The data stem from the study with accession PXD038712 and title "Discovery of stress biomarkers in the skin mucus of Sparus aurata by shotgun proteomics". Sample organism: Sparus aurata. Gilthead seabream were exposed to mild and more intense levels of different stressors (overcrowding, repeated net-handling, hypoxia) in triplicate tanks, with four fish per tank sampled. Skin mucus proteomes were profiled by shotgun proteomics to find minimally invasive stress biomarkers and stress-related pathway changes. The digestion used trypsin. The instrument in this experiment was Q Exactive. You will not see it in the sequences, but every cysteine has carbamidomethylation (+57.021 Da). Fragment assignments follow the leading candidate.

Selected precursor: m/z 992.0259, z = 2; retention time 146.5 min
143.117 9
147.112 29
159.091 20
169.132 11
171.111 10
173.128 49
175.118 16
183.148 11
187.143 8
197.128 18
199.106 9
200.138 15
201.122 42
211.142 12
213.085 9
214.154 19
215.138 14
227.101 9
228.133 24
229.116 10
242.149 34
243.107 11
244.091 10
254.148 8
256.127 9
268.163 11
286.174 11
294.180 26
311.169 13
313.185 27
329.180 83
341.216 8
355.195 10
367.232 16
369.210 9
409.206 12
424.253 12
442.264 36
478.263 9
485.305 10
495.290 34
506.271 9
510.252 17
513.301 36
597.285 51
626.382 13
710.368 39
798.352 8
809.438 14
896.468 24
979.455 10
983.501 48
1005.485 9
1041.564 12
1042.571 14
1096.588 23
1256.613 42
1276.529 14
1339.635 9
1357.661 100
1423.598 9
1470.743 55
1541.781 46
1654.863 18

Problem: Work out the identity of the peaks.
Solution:
1357.66  y12+
329.18  b3+
1470.74  y13+
597.29  y5+
173.13  a2+
983.50  y9+
1541.78  y14+
201.12  b2+
1256.61  y11+
710.37  y6+
513.30  b5+
442.26  b4+
242.15  int QL
495.29  b5-H2O+
147.11  y1+
313.19  int QLA
294.18  y2+
228.13  int VQ
896.47  y8+
1096.59  y10+
214.15  int QL-CO
1654.86  y15+
197.13  int IT-H2O
510.25  y4+
200.14  int VQ-CO
215.14  int IT
809.44  y7+
311.17  b3-H2O+
626.38  b6+
424.25  b4-H2O+
409.21  y3+
286.17  int AIT
268.16  int AIT-H2O
485.31  a5+
341.22  int VQL
187.14  int IT-CO

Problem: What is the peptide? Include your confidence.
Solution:
1. TVQLAITCLSSVLSTDFK: 0.99